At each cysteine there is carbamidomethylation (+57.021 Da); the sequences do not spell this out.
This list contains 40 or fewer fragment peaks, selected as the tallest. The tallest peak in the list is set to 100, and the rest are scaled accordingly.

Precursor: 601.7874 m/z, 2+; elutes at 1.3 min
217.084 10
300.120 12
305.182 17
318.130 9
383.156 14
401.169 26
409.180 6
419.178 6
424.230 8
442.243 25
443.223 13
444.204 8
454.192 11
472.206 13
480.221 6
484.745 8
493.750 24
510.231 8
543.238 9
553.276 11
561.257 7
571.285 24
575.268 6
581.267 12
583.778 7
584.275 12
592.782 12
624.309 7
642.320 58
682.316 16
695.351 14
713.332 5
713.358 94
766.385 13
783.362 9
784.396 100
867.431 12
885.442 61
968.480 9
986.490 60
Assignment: SETTAAAEHTGK
Confidence in the match: 0.99
Other possibilities: none
Chemical formula: C48H79N15O21 | Monoisotopic mass: 1201.5575 Da | Precursor mass error: +2.3 ppm | Explained intensity: 85% | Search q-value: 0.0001
Annotated peaks: b2 at 217.084; b3-18 at 300.120; y3 at 305.182; b3 at 318.130; b4-18 at 401.169; b4 at 419.178; y4-18 at 424.230; y4 at 442.243; y9^2 at 443.223; b5-18 at 472.206; y10-18^2 at 484.745; y10^2 at 493.750; b6-18 at 543.238; y5-18 at 553.276; b6 at 561.257; y5 at 571.285; precursor-18^2 at 592.782; y6-18 at 624.309; y6 at 642.320; y7-18 at 695.351; y7 at 713.358; y8-18 at 766.385; y8 at 784.396; y9-18 at 867.431; y9 at 885.442; y10-18 at 968.480; y10 at 986.490

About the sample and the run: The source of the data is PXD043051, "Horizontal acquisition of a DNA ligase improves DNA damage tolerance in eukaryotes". Material from Adineta vaga was analysed. Recorded for this sample: material: whole animal soluble protein extract. The peptides come from proteins digested with trypsin. The mass spectrometer used for acquisition was timsTOF Pro.